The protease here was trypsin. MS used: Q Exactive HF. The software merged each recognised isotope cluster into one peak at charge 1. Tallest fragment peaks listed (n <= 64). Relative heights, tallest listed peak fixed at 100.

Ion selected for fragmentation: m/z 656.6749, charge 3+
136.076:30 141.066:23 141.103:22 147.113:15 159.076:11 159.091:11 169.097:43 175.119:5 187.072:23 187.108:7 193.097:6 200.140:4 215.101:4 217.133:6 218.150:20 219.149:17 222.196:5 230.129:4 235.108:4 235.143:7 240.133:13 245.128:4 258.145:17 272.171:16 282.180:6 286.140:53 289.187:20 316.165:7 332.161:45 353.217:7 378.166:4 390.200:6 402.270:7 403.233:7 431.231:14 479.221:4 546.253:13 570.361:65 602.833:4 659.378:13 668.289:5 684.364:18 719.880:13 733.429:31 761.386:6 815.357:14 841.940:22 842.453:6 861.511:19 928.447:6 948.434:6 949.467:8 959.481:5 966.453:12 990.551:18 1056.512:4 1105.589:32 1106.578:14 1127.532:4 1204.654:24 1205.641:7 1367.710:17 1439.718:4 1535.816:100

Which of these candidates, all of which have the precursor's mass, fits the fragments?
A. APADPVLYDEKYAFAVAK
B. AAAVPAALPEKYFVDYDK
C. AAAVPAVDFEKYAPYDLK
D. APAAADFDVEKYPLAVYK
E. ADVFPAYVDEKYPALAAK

E, which is ADVFPAYVDEKYPALAAK. Looking at matched b and y ions, we get 4 for A, 1 for B, 2 for C, 3 for D and 18 for E.

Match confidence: confident
Labelled peaks:
mz,ion
147.113,y1
218.150,y2
289.187,y3
402.270,y4
570.361,y6
733.429,y7
861.511,y8
990.551,y9
1105.589,y10
1204.654,y11
602.833,y11^2
1367.710,y12
684.364,y12^2
719.880,y13^2
1535.816,y14
841.940,y15^2
187.072,b2
286.140,b3
200.140,y2-H2O
159.076,a2
258.145,a3
141.103,int PA-CO
169.097,int PA
187.108,int DV-CO
215.101,int DV
217.133,int FP-CO
235.108,int AY
245.128,int FP
282.180,int PAL
316.165,int FPA
332.161,int PAY
353.217,int PALA
378.166,int YVD
431.231,int PAYV
546.253,int PAYVD
136.076,imm. Y